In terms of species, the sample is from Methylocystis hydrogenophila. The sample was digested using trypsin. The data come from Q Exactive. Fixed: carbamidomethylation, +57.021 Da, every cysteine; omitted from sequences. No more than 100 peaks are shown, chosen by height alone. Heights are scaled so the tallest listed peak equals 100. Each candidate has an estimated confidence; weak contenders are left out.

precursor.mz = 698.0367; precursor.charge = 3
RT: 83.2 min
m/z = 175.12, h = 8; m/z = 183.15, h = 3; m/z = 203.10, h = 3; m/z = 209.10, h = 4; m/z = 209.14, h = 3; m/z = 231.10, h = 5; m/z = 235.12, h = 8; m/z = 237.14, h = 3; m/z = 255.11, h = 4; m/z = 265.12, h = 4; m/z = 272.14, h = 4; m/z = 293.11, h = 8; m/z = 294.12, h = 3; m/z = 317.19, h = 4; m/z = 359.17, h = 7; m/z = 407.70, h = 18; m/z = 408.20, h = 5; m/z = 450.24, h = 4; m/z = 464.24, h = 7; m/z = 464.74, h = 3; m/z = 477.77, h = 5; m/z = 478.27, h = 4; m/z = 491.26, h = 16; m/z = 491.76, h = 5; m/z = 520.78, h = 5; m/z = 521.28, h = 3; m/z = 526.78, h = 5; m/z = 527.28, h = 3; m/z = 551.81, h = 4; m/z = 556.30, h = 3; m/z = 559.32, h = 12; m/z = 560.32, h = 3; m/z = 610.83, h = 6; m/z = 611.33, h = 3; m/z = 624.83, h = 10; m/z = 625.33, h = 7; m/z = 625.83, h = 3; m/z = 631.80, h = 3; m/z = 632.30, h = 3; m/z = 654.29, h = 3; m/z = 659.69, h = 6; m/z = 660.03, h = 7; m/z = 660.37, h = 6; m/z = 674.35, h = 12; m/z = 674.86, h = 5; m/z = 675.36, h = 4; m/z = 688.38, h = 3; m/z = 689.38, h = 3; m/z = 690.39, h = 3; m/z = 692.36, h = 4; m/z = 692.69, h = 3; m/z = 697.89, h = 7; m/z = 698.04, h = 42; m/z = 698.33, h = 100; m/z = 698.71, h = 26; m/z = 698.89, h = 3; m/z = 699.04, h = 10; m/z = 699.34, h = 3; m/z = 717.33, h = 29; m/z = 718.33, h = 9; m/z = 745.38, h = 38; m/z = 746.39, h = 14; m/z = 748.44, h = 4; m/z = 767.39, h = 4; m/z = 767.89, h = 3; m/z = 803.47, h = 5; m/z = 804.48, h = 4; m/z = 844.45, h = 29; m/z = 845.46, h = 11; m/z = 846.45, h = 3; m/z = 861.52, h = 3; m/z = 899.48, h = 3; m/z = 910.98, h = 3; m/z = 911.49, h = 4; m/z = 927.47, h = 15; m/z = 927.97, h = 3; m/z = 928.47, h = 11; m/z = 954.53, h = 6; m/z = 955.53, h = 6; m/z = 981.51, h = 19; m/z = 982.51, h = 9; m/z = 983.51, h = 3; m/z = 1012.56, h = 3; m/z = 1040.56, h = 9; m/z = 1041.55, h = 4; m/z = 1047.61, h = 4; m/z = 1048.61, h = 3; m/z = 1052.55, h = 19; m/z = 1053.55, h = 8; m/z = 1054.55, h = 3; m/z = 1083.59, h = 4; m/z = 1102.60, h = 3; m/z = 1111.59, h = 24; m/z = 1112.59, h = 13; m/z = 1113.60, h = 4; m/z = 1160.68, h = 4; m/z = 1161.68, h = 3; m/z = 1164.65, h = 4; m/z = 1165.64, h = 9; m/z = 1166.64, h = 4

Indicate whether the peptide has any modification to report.
No modifications to list.

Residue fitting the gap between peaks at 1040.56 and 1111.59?
Observed difference: 71.03. Matching residue: alanine (A). Residue mass: 71.04.

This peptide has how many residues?
Its length is 19 residues.

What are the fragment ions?
175.12 (y1) | 209.10 (int. AH) | 209.14 (int. HV-CO) | 237.14 (int. HV) | 255.11 (b2-NH3) | 272.14 (b2) | 317.19 (y3) | 359.17 (b6^2) | 407.70 (b7^2) | 408.20 (b7^2 iso1) | 464.24 (b8^2) | 464.74 (b8^2 iso1) | 491.26 (y9^2) | 491.76 (y9^2 iso1) | 520.78 (b9^2) | 521.28 (b9^2 iso1) | 526.78 (y10^2) | 527.28 (y10^2 iso1) | 556.30 (b10^2) | 559.32 (y5) | 560.32 (y5 iso1) | 624.83 (b11^2) | 625.33 (b11^2 iso1) | 625.83 (b11^2 iso2) | 659.69 (y18^3) | 660.03 (y18^3 iso1) | 660.37 (y18^3 iso2) | 674.35 (y6) | 675.36 (y6 iso1) | 692.36 (p-NH3^3) | 692.69 (p-NH3^3 iso1) | 698.04 (p^3) | 717.33 (b6) | 718.33 (b6 iso1) | 745.38 (y7) | 746.39 (y7 iso1) | 767.39 (b14^2) | 767.89 (b14^2 iso1) | 844.45 (y8) | 845.46 (y8 iso1) | 899.48 (a8) | 910.98 (y17^2) | 911.49 (y17^2 iso1) | 927.47 (b8) | 928.47 (b8 iso1) | 981.51 (y9) | 982.51 (y9 iso1) | 1012.56 (a9) | 1040.56 (b9) | 1052.55 (y10) | 1053.55 (y10 iso1) | 1054.55 (y10 iso2) | 1083.59 (a10) | 1111.59 (b10) | 1112.59 (b10 iso1) | 1113.60 (b10 iso2) | 1165.64 (y11) | 1166.64 (y11 iso1)

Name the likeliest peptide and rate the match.
DRPSFNPLIAHVADLEAAR (prob. 99%)